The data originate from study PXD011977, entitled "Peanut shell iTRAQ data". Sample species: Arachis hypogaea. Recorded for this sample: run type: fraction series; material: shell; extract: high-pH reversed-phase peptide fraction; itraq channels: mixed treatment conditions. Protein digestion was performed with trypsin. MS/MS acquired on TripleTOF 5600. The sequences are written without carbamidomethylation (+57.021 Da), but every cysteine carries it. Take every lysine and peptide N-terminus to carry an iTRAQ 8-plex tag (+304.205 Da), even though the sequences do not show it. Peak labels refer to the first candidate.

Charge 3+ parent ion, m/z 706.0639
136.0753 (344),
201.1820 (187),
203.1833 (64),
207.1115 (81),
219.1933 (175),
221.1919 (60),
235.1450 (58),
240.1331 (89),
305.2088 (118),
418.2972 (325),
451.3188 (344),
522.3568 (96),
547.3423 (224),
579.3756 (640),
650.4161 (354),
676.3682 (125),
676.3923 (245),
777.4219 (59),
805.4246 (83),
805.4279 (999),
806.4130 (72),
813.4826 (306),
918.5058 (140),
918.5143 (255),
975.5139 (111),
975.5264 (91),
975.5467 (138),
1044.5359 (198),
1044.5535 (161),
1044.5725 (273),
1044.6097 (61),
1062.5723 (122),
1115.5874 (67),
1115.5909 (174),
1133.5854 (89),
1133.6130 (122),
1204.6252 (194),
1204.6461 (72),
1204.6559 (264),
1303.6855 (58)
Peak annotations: {"y1": 451.3188, "y2": 522.3568, "y3": 579.3756, "y4": 650.4161, "y5": 813.4826, "b1": 418.2972, "b2": 547.3423, "b3": 676.3923, "b4": 805.4246, "b5": 918.5058, "b6": 975.5264, "b7": 1062.5723, "b8": 1133.5854, "b9": 1204.6461, "b10": 1303.6855, "b7-18": 1044.5535, "b8-18": 1115.5874, "immonium Y": 136.0753}
Best match: IEEELGSAAVYAGAK
Confidence: near certain, 99%
Next best: -
Chemical formula: C80[13C]14H154N22[15N]2O30; Theoretical neutral mass: 2115.1673 Da; Precursor mass error: +1.2 ppm; Intensity explained: 49%; Backbone bonds with an ion: 14 of 14; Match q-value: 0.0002; Measured neutral mass: 2115.170 Da; Residues whose order the peaks leave open: none